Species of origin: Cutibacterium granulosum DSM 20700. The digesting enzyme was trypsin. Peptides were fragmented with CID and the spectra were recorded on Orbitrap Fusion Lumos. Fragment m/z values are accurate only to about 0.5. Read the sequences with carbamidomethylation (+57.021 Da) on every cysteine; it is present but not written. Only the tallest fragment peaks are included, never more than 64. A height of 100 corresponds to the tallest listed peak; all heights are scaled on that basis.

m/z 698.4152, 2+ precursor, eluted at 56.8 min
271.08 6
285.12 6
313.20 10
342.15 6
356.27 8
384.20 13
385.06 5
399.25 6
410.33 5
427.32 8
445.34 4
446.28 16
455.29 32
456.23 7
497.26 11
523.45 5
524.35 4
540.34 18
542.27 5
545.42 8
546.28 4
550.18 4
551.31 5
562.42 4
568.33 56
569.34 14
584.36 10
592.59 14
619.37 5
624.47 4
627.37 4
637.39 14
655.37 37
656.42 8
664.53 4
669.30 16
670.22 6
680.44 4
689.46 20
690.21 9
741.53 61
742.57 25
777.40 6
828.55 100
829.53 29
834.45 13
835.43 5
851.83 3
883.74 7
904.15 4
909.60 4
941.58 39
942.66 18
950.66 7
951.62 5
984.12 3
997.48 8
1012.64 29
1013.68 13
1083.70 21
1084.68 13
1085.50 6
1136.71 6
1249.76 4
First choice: AGAIAALSPVVGEIK
Assignment confidence: high
Also possible: none close
Modifications: none | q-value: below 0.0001 | From protein: Phosphoribosylformylglycinamidine synthase subunit PurQ (purQ, U1GIJ7) | Position in protein: 60-74 | Protein's organism: Cutibacterium granulosum
Marked peaks: y4 (446.28), y5 (545.42), y7 (741.53), y8 (828.55), y9 (941.58), y10 (1012.64), y11 (1083.70), y11++ (542.27), b4 (313.20), b5 (384.20), b6 (455.29), b7 (568.33), b8 (655.37), b11 (950.66), b13 (1136.71), b7-NH3 (551.31), b8-H2O (637.39), a4 (285.12), a5 (356.27), a6 (427.32), a7 (540.34), precursor-H2O++ (689.46), b6 isotope (456.23), y5 isotope (546.28), b7 isotope (569.34), b8 isotope (656.42), y7 isotope (742.57), y8 isotope (829.53), y9 isotope (942.66), b11 isotope (951.62), y10 isotope (1013.68), y11 isotope (1084.68)